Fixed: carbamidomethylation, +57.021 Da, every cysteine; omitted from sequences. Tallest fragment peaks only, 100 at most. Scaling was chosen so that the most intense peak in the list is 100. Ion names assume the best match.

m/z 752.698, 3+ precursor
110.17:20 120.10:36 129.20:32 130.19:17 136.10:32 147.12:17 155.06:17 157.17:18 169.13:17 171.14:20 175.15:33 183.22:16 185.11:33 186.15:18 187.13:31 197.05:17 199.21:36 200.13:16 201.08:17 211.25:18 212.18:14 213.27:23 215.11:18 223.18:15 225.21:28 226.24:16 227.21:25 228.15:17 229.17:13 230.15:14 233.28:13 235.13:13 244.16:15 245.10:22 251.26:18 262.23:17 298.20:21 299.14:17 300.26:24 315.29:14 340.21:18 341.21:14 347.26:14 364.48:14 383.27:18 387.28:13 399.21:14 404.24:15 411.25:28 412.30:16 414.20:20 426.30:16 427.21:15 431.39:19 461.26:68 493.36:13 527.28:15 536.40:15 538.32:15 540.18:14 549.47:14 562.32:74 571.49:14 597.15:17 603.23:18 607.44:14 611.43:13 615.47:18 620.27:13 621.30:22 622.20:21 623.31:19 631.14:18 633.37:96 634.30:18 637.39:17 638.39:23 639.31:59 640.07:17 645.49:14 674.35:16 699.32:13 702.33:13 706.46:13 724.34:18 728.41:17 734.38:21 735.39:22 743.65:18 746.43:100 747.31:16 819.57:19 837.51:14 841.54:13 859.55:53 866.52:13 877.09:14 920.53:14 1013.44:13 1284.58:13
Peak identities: 175.15 y1 +R, 404.24 y4 +ASA, 461.26 y5 +G, 562.32 y6 +T, 633.37 y7 +A, 746.43 y8 +I, 859.55 y9 +I, 215.11 b2 +LT, 674.35 b7, 607.44 b11 2+, 1284.58 b12 +A, 699.32 b13 2+ +L, 157.17 y1-H2O, 728.41 y8-H2O, 841.54 y9-H2O, 527.28 b6-H2O, 187.13 a2, 244.16 a3, 136.10 Y immonium, 634.30 y7 isotope, 747.31 y8 isotope
Rank 1: LTGDSAEYTCDALIIATGASAR
Conf.: very high, 99%
Mods: only the fixed ones
Calculated monoisotopic mass: 2255.0740 Da
Intensity explained: 32%
Bond coverage: 11 of 21
Precursor neutral mass: 2255.072 Da

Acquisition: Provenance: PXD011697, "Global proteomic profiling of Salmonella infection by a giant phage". Species sampled: Salmonella phage SPN3US. Recorded for this sample: material: cells; medium: M9CA medium with glucose. Protein digestion was performed with trypsin. The spectra were recorded on Orbitrap Fusion Lumos. Low-resolution MS/MS; allow 0.5 m/z on fragment masses.